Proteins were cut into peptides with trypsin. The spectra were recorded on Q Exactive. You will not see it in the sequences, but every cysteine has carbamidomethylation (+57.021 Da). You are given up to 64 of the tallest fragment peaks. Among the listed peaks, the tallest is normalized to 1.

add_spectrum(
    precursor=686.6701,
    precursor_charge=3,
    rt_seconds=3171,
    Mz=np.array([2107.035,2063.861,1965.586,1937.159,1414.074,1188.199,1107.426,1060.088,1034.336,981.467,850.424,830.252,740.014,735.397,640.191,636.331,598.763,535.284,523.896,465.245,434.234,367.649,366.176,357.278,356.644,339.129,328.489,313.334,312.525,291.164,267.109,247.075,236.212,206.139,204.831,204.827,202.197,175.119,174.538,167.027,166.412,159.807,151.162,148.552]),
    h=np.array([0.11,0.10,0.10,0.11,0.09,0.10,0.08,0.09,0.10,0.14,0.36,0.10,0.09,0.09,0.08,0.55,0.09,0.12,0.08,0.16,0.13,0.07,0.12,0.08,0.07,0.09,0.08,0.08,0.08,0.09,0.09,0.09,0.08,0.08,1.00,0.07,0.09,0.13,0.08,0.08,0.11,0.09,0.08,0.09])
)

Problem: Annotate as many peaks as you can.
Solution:
175.119: y1+
434.234: y4+
535.284: y5+
636.331: y6+
735.397: y7+
850.424: y8+
981.467: y9+
267.109: b2+
366.176: b3+
465.245: b4+

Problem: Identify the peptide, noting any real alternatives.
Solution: {"EHVVLGGGQEAMDVTTTSAR": "confident"}

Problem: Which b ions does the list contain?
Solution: b2, b3 and b4.

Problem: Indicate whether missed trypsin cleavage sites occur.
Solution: Missed cleavages: none.

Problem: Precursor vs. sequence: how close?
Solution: We calculate m/z 686.6689, so the error is +1.8 ppm.